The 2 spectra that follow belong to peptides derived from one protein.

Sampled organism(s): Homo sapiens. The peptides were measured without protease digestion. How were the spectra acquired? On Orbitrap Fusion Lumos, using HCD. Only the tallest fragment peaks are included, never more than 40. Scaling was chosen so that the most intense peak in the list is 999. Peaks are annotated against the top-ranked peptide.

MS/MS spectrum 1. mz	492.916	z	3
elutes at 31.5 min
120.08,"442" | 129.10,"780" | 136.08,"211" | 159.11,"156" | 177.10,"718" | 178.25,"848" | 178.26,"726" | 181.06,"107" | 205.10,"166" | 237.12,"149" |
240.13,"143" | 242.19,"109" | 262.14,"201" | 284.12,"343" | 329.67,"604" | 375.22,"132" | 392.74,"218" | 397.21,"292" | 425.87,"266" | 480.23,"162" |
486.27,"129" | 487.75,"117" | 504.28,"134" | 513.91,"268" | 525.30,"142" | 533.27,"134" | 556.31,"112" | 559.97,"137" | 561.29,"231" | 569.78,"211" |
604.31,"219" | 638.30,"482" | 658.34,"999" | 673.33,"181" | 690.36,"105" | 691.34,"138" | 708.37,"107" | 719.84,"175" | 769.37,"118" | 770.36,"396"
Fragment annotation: 262.14 y2; 375.22 y3; 561.29 y5; 658.34 y6; 329.67 y6 2+; 205.10 b2; 533.27 b5; 604.31 b6; 691.34 b7; 769.37 y7-NH3; 673.33 b7-H2O; 177.10 a2; 284.12 internal PGE; 397.21 internal PGEL; 525.30 internal PGELK; 120.08 Imm-F
Peptide candidates: {"GFEKAASQPGELKD": "very high"}

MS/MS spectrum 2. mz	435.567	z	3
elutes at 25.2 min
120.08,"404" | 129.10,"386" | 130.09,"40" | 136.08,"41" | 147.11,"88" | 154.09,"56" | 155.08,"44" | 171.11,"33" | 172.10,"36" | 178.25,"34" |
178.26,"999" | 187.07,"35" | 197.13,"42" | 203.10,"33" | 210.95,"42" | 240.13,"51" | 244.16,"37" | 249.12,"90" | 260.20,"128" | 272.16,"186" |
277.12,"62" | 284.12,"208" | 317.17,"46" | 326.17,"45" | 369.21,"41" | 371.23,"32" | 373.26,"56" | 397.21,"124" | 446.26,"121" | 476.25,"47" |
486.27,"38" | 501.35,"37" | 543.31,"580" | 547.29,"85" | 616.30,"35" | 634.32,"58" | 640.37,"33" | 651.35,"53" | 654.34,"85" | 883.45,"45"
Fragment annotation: 147.11 y1; 260.20 y2; 446.26 y4; 543.31 y5; 272.16 y5 2+; 277.12 b2; 476.25 b4; 547.29 b5; 634.32 b6; 129.10 y1-H2O; 130.09 y1-NH3; 371.23 y3-H2O; 654.34 y6-NH3; 883.45 y9-NH3; 616.30 b6-H2O; 249.12 a2; 155.08 internal PG; 187.07 internal GE; 284.12 internal PGE; 397.21 internal PGEL; 120.08 Imm-F
Peptide candidates: {"FEKAASQPGELK": "very high"}

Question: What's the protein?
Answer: Carboxypeptidase E (CPE, P16870).

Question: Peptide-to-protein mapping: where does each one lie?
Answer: GFEKAASQPGELKD (161-174), FEKAASQPGELK (162-173).

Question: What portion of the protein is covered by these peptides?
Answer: The covered part amounts to 14 of 476 residues (3%).